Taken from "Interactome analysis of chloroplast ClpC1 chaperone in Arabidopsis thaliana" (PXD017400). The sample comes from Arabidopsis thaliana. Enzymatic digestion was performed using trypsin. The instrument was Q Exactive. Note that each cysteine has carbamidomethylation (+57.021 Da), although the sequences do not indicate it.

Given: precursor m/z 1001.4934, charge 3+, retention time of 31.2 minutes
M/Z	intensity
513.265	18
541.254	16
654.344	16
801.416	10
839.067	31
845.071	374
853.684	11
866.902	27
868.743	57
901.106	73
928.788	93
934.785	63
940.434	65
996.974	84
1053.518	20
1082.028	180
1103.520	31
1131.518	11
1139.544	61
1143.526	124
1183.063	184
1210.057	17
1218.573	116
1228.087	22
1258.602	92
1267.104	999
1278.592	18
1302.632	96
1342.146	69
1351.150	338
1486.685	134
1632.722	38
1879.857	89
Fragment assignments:
y10	1103.520
y15++	866.902
y16 +F	1879.857
y16++	940.434
y17++ +L	996.974
y18++ +L	1053.518
y19++ +G	1082.028
y20++ +D	1139.544
y21++ +S	1183.063
y22++ +A	1218.573
y23++ +P	1267.104
y24++ +A	1302.632
y25++ +P	1351.150
y25+++	901.106
y26+++ +T	934.785
y22-NH3++	1210.057
y23-NH3++	1258.602
y25-H2O++	1342.146
Sequences that fit:
1. ISTPAPASDGLLFTEQDRPNGQACLDTK, probability 0.90
Elemental formula: C127H204N36O46S
Theoretical neutral mass: 3001.4451 Da
Bonds covered: 13 of 27
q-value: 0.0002
Neutral mass: 3001.458 Da